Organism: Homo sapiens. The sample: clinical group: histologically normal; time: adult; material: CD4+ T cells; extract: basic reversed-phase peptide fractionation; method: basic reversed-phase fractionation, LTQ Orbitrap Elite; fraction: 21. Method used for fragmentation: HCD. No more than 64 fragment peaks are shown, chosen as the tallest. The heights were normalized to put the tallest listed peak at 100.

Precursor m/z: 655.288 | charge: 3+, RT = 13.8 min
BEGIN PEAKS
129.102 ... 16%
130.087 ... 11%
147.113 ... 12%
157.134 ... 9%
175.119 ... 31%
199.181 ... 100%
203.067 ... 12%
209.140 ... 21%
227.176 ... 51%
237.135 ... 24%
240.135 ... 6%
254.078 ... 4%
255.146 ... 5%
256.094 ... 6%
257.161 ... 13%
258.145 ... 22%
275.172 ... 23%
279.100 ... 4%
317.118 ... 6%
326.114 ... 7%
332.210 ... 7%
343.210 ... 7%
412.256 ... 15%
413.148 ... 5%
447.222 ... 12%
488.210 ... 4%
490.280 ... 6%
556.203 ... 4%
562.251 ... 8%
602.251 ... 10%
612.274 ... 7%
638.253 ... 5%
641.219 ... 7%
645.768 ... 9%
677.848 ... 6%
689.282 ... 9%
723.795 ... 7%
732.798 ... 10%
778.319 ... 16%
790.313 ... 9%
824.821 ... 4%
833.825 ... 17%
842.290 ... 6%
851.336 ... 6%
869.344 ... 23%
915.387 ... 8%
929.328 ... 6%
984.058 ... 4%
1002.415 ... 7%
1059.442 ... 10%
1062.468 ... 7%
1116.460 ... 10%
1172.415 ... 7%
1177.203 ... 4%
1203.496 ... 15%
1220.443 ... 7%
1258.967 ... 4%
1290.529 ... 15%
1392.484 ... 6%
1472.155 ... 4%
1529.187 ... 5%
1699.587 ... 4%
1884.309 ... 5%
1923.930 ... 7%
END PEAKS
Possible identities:
* LLASDSSSSGGSHSEDGDQK - high
Chemical formula: C76H122N24O37; Share of listed intensity explained: 62%; Protein: Serine/threonine-protein phosphatase 6 regulatory subunit 2 (PPP6R2, O75170); Location: 817-836; Species: Homo sapiens; Measured neutral mass: 1962.842 Da
Fragment matches:
y1 147.113
y2 275.172
y4 447.222
y5 562.251
y7 778.319
y8 915.387
y9 1002.415
y10 1059.442
y11 1116.460
y12 1203.496
y12^2+ 602.251
y13 1290.529
y13^2+ 645.768
y14^2+ 689.282
y15^2+ 732.798
y16^2+ 790.313
y17^2+ 833.825
y18^2+ 869.344
b2 227.176
y1-H2O 129.102
y1-NH3 130.087
y2-H2O 257.161
y2-NH3 258.145
y15-H2O^2+ 723.795
y17-H2O^2+ 824.821
a2 199.181
int. SD 203.067